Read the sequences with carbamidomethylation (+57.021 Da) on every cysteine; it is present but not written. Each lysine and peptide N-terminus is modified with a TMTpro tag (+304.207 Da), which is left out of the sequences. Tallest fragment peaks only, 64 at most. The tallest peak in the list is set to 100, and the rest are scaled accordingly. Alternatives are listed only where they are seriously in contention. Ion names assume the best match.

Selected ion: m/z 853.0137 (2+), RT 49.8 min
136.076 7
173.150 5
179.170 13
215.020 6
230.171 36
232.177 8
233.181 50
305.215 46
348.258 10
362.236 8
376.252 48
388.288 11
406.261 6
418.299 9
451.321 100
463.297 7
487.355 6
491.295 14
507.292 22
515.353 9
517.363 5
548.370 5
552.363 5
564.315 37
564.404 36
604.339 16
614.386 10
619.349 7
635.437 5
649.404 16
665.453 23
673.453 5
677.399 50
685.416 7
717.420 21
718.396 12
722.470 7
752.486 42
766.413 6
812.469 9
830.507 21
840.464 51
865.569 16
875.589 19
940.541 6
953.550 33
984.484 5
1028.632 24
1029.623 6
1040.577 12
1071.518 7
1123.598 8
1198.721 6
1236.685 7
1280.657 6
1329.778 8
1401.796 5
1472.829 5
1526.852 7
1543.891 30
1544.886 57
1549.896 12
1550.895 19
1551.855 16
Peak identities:
- y1, 451.321
- y2, 564.404
- y3, 665.453
- y4, 752.486
- y5, 865.569
- y6, 1028.632
- y9, 1329.778
- b1, 376.252
- b2, 507.292
- b3, 564.315
- b4, 677.399
- b5, 840.464
- b6, 953.550
- b7, 1040.577
- a1, 348.258
- a4, 649.404
- a5, 812.469
- imm(Y), 136.076
- tag ion, 305.215
Possible peptides:
1. AMGIYISTLK | 99%
Calculated monoisotopic mass: 1704.0141 Da; Explained intensity: 52%; Cleavages seen: 9 of 9; Observed mass: 1704.013 Da; Order taken from the database: none

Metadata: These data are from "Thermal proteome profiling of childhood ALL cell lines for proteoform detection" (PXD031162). The sample was taken from Homo sapiens. Recorded for this sample: material: cells; health: childhood B cell precursor acute lymphoblastic leukemia; extract: soluble protein after heat treatment; fraction: 56. For digestion, trypsin was used. MS2 spectra: HCD, acquired on Q Exactive HF.